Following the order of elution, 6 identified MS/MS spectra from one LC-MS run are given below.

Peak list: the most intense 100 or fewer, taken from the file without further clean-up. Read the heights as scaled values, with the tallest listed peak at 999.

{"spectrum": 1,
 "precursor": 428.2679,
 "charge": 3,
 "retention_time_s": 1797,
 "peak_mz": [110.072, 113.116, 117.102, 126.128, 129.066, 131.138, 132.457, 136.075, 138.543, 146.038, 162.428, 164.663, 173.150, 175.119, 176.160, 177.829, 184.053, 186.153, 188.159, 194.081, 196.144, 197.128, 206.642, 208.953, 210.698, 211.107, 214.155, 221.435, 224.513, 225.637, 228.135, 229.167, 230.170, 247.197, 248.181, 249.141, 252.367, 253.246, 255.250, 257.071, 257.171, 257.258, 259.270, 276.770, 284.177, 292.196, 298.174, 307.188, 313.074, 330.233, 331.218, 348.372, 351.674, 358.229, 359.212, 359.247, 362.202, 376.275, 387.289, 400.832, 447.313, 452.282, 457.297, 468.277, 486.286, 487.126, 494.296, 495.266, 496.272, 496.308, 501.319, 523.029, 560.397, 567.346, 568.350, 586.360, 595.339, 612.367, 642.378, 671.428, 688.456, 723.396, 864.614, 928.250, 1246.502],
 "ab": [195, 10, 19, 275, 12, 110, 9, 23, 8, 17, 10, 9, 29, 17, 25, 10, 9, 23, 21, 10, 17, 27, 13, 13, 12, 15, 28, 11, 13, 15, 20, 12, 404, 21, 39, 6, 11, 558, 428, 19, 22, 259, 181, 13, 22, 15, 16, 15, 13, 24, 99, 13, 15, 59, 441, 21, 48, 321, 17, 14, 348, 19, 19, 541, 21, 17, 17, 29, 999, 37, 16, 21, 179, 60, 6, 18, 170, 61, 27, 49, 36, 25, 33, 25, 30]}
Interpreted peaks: 376.275 (y1), 447.313 (y2), 560.397 (y3), 688.456 (y4), 359.212 (b1), 496.272 (b2), 595.339 (b3), 298.174 (b3^2+), 723.396 (b4), 362.202 (b4^2+), 359.247 (y1-17), 671.428 (y4-17), 331.218 (a1), 468.277 (a2), 567.346 (a3), 228.135 (VQ internal), 110.072 (immonium H), 230.170 (cleaved tag), 126.128 (reporter ion), 131.138 (reporter ion), 568.350 (a3 isotope)
Putative IDs:
- [TMT6plex]-EHVQLAK[TMT6plex], probability 99%
Precursor mass error: +0.6 ppm

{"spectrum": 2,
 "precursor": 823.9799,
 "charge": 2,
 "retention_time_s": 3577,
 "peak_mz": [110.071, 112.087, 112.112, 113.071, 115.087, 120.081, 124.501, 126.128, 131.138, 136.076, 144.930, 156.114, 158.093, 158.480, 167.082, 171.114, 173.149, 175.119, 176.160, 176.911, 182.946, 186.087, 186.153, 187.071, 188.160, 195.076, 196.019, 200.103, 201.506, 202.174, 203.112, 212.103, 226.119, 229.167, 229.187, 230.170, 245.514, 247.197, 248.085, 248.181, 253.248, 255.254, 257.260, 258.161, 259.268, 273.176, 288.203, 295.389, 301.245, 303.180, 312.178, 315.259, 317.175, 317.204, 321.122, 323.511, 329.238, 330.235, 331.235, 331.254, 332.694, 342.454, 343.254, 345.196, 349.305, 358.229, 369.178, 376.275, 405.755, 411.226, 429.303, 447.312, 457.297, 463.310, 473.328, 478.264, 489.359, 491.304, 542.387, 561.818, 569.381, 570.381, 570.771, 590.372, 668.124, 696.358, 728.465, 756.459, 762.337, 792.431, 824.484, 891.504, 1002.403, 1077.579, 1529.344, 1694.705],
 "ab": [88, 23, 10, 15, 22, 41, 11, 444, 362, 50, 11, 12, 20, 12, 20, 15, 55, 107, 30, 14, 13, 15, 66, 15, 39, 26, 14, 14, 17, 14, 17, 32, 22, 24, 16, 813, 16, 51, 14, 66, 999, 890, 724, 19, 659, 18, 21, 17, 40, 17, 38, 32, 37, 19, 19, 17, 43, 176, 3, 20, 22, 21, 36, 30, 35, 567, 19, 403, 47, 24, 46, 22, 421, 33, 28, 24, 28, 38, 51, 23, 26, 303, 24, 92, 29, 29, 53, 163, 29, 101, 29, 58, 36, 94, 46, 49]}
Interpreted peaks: 376.275 (y1), 491.304 (y2), 590.372 (y3), 792.431 (y5), 891.504 (y6), 1077.579 (y7), 358.229 (b1), 457.297 (b2), 570.381 (b3), 756.459 (b4), 330.235 (a1), 429.303 (a2), 542.387 (a3), 728.465 (a4), 230.170 (cleaved tag), 126.128 (reporter ion), 131.138 (reporter ion), 331.235 (a1 isotope)
Putative IDs:
- [TMT6plex]-QVIWVSDVDK[TMT6plex], probability 99%
Precursor mass error: +0.5 ppm

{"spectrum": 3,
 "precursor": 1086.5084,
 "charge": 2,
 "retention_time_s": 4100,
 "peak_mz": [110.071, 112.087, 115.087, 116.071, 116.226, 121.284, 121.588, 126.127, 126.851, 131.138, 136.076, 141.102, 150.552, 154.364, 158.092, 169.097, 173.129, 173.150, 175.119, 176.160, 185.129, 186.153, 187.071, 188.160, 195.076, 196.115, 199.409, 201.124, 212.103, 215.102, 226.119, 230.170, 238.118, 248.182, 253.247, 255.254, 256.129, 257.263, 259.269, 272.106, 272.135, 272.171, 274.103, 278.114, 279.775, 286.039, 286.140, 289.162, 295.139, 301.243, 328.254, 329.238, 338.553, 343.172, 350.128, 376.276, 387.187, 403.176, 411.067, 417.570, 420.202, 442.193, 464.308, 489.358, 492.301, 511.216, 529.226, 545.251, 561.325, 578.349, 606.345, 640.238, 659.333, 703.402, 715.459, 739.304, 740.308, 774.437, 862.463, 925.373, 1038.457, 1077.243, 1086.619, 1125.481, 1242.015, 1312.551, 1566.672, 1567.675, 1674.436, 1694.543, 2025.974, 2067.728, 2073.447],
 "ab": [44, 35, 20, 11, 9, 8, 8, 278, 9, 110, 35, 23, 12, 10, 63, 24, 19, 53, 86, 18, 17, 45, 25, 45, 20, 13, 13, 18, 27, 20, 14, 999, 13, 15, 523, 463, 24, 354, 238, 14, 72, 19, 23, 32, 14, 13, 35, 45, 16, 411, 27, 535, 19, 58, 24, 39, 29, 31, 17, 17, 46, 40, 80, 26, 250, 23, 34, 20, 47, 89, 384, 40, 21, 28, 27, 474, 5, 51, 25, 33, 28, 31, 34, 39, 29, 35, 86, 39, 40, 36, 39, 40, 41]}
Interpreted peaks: 175.119 (y1), 289.162 (y3), 420.202 (y4), 640.238 (y6), 739.304 (y7), 925.373 (y9), 1038.457 (y10), 1125.481 (y11), 1566.672 (y16), 329.238 (b1), 492.301 (b2), 606.345 (b3), 703.402 (b4), 774.437 (b5), 158.092 (y1-17), 272.135 (y3-17), 403.176 (y4-17), 511.216 (y10-17^2+), 301.243 (a1), 464.308 (a2), 578.349 (a3), 141.102 (PA-28 internal), 169.097 (PA internal), 173.129 (SI-28 internal), 185.129 (IA internal), 187.071 (GE internal), 201.124 (SI internal), 212.103 (NP internal), 215.102 (DV internal), 238.118 (PAS-18 internal), 256.129 (PAS internal), 274.103 (SGE internal), 278.114 (YN internal), 286.140 (ADV internal), 387.187 (GESI internal), 442.193 (PASGE internal), 529.226 (PASGES internal), 112.087 (immonium R-17), 136.076 (immonium Y), 230.170 (cleaved tag), 126.127 (reporter ion), 131.138 (reporter ion), 740.308 (y7 isotope), 1567.675 (y16 isotope)
Putative IDs:
- [+229.1629]-VYNPASGESIADVAC[+45.9877]MGGR, probability 90%

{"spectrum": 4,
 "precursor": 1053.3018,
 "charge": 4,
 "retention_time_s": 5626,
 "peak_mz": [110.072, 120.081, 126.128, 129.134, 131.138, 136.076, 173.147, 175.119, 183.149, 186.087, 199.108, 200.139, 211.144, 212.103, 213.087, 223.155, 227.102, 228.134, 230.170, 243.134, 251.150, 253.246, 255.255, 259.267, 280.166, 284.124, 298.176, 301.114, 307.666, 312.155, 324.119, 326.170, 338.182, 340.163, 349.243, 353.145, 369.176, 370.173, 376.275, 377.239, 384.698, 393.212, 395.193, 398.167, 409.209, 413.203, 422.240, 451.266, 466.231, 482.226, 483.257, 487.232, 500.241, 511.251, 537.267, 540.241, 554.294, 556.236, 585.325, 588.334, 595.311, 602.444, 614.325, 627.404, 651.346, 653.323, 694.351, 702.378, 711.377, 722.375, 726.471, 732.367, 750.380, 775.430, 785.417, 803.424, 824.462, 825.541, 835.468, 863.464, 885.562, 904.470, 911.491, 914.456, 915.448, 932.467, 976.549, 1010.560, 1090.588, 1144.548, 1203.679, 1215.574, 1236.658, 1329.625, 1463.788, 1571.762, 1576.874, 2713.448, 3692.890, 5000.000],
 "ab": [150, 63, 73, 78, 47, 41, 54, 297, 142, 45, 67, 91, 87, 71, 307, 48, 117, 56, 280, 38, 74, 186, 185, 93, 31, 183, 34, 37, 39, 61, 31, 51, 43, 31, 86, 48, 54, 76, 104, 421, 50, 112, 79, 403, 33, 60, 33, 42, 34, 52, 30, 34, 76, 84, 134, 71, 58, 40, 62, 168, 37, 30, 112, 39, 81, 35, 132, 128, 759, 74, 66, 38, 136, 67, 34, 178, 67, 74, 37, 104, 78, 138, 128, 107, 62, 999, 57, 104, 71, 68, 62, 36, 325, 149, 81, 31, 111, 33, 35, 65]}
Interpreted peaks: 175.119 (y1), 614.325 (y5), 307.666 (y5^2+), 711.377 (y6), 824.462 (y7), 911.491 (y8), 1010.560 (y9), 1236.658 (y11), 1463.788 (y13), 1576.874 (y14), 377.239 (b1), 588.334 (b3), 702.378 (b4), 803.424 (b5), 932.467 (b6), 1144.548 (b8), 1215.574 (b9), 1329.625 (b10), 1571.762 (b12), 500.241 (y4-17), 694.351 (y6-17), 785.417 (b5-18), 914.456 (b6-18), 915.448 (b6-17), 349.243 (a1), 775.430 (a5), 904.470 (a6), 183.149 (LP-28 internal), 186.087 (AN internal), 199.108 (EP-28 internal), 200.139 (NI-28 internal), 211.144 (LP internal), 212.103 (PN internal), 213.087 (PD internal), 223.155 (LH-28 internal), 227.102 (EP internal), 228.134 (NI internal), 243.134 (IE internal), 251.150 (LH internal), 280.166 (SLP-18 internal), 284.124 (PDA internal), 298.176 (SLP internal), 301.114 (DAN internal), 326.170 (PEV internal), 338.182 (SLH internal), 398.167 (PDAN internal), 413.203 (PISD internal), 422.240 (LPPN internal), 451.266 (SLHL internal), 511.251 (PDANI internal), 537.267 (PPNID internal), 556.236 (PNNTE internal), 110.072 (immonium H), 120.081 (immonium F), 230.170 (cleaved tag), 126.128 (reporter ion), 129.134 (reporter ion), 131.138 (reporter ion)
Putative IDs:
- [TMT6plex]-FPNNTEPDANIESLPISDSLHLINLPEVSLPPNIDR, probability 99%
Precursor mass error: -0.4 ppm

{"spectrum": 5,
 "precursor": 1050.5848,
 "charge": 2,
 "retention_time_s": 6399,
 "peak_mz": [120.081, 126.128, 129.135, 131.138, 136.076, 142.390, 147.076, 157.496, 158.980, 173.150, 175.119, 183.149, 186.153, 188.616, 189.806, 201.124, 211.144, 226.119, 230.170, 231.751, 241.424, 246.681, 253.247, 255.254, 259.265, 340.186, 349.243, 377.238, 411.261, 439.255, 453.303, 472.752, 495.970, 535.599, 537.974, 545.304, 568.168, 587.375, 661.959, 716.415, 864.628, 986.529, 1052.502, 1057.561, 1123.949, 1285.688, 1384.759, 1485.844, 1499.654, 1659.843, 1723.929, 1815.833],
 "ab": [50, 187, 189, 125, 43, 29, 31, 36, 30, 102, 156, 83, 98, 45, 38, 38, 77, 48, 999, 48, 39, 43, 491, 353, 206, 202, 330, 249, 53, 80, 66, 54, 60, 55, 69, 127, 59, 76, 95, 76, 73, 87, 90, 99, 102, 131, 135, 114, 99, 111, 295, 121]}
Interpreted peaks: 175.119 (y1), 545.304 (y5), 986.529 (y9), 1057.561 (y10), 1285.688 (y12), 1384.759 (y13), 1723.929 (y16), 377.238 (b1), 587.375 (b3), 716.415 (b4), 349.243 (a1), 340.186 (PLE internal), 439.255 (PLEV internal), 120.081 (immonium F), 230.170 (cleaved tag), 126.128 (reporter ion), 129.135 (reporter ion), 131.138 (reporter ion)
Putative IDs:
- [TMT6plex]-FPLEVVEAVVNEIGAER, probability 99%
Precursor mass error: +4.0 ppm

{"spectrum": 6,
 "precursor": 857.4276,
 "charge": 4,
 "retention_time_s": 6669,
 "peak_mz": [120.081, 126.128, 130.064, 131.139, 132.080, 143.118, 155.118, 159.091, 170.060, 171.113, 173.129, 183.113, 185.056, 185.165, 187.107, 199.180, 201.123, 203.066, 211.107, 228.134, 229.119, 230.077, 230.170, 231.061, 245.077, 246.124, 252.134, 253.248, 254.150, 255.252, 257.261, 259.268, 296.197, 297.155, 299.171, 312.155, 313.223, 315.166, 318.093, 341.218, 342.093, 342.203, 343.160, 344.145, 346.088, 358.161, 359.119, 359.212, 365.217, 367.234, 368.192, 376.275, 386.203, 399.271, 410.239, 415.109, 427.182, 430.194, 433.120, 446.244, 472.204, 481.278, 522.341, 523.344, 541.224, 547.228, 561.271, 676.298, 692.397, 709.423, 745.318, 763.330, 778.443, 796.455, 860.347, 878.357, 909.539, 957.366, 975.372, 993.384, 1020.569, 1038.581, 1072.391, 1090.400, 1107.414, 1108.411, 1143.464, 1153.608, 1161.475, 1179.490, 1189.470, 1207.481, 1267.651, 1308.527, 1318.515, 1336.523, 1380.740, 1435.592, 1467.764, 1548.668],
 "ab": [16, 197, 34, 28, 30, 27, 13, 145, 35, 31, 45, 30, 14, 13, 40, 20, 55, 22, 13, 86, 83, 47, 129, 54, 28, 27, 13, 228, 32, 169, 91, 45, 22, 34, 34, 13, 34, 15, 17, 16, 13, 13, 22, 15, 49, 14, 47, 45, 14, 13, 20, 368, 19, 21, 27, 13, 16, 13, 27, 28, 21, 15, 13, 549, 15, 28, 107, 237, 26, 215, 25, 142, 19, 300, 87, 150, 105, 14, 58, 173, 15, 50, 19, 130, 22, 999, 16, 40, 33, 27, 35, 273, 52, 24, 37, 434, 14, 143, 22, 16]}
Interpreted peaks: 376.275 (y1), 523.344 (y2), 709.423 (y3), 796.455 (y4), 909.539 (y5), 1038.581 (y6), 1153.608 (y7), 1267.651 (y8), 1380.740 (y9), 1467.764 (y10), 359.212 (b1), 446.244 (b2), 561.271 (b3), 676.298 (b4), 763.330 (b5), 878.357 (b6), 993.384 (b7), 1108.411 (b8), 1207.481 (b9), 1336.523 (b10), 1435.592 (b11), 1548.668 (b12), 692.397 (y3-17), 778.443 (y4-18), 1020.569 (y6-18), 745.318 (b5-18), 860.347 (b6-18), 975.372 (b7-18), 1090.400 (b8-18), 1189.470 (b9-18), 1318.515 (b10-18), 1179.490 (a9), 1308.527 (a10), 143.118 (LG-28 internal), 171.113 (LG internal), 173.129 (SL-28 internal), 183.113 (SL-18 internal), 185.056 (SD-18 internal), 201.123 (SL internal), 203.066 (SD internal), 211.107 (VE-18 internal), 228.134 (LN internal), 229.119 (VE internal), 230.077 (ND internal), 231.061 (DD internal), 245.077 (DE internal), 297.155 (SLN-18 internal), 299.171 (GGIA internal), 315.166 (SLN internal), 318.093 (SDD internal), 341.218 (ILGG internal), 342.203 (EVI internal), 343.160 (LND internal), 344.145 (DVE internal), 346.088 (DDD internal), 358.161 (DEL internal), 359.119 (NDE internal), 386.203 (ASLN internal), 430.194 (SLND internal), 433.120 (DDSD internal), 472.204 (LNDE internal), 120.081 (immonium F), 159.091 (immonium W), 230.170 (cleaved tag), 126.128 (reporter ion), 131.139 (reporter ion)
Putative IDs:
- [TMT6plex]-ESDDSDDDVEVILGGIASLNDELSWFK[TMT6plex], probability 99%
Precursor mass error: +1.3 ppm

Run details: Origin (species): Lathyrus oleraceus subsp. oleraceus. Protein isolate from pea seeds, TMT labelling, fractionation into 8 fractions per plex, LC-MS/MS on Q Exactive. Experimental condition: material: seed protein isolate. Cleavage enzyme: trypsin. Mass spectrometer: Q Exactive.